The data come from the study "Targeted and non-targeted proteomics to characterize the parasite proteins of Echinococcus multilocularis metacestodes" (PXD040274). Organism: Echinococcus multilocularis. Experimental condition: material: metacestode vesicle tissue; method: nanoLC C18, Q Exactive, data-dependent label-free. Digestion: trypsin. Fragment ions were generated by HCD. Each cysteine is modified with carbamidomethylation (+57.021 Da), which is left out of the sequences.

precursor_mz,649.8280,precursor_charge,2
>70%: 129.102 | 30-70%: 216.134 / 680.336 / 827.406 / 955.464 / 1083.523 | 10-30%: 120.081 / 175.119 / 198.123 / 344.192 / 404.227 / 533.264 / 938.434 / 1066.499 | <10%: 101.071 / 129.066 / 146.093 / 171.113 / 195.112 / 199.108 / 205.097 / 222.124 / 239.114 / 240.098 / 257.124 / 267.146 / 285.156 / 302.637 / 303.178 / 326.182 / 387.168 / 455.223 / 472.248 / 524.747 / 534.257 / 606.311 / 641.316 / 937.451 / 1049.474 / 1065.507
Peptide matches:
  SKQQFFETQR - 99%
Formula: C57H87N17O18
Mass error: -0.0 ppm
Matched intensity: 68%
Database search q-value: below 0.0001
Taxon: Echinococcus multilocularis
Residues the ladder does not order: none
Peak annotations:
m/z 101.071: immonium Q
m/z 120.081: immonium F
m/z 175.119: y1
m/z 198.123: b2-H2O
m/z 199.108: b2-NH3
m/z 216.134: b2
m/z 257.124: QQ internal
m/z 303.178: y2
m/z 326.182: b3-H2O
m/z 344.192: b3
m/z 404.227: y3
m/z 455.223: b4-NH3
m/z 472.248: b4
m/z 533.264: y4
m/z 606.311: y9 2+
m/z 641.316: precursor-NH3 2+
m/z 680.336: y5
m/z 827.406: y6
m/z 937.451: y7-H2O
m/z 938.434: y7-NH3
m/z 955.464: y7
m/z 1065.507: y8-H2O
m/z 1066.499: y8-NH3
m/z 1083.523: y8